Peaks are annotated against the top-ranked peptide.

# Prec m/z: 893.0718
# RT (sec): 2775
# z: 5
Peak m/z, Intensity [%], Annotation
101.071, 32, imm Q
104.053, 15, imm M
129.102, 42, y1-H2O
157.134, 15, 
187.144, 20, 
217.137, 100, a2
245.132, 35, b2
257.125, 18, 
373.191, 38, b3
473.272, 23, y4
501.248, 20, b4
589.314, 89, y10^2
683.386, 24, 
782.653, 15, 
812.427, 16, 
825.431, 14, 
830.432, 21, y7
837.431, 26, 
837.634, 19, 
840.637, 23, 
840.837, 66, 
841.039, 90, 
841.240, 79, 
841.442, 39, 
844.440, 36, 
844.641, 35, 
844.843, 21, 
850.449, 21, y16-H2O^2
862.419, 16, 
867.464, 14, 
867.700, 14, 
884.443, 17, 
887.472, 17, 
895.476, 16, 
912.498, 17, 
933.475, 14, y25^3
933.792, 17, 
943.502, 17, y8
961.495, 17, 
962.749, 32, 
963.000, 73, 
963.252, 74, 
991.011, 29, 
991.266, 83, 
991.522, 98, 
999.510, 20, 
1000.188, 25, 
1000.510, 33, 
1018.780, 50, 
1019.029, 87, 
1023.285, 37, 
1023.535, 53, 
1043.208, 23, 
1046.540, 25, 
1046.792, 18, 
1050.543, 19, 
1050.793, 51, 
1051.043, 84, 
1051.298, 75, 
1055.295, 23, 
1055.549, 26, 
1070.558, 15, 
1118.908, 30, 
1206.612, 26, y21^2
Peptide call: MIQQIDH(ox)IGIAVKSLDATVPYYRDALGLGEPHIEEVPTQK, moderate; alternatively M(ox)IQQIDHIGIAVKSLDATVPYYRDALGLGEPHIEEVPTQK, very weak
From protein: Methylmalonyl-CoA epimerase (Amuc_0200, B2UM95)
Position in protein: 1-40
Precursor neutral mass: 4460.323 Da

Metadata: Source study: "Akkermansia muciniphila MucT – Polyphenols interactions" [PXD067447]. The sample originates from Akkermansia muciniphila ATCC BAA-835. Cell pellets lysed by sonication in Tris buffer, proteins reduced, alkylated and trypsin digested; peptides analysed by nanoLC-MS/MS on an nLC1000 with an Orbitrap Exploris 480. Conditions of this sample: strain: MucT (ATCC BAA-835); material: cells; medium: basal medium; treatment: vehicle control; time: 21 h. Proteins were digested with trypsin. Data were collected with HCD fragmentation on Orbitrap Exploris 480.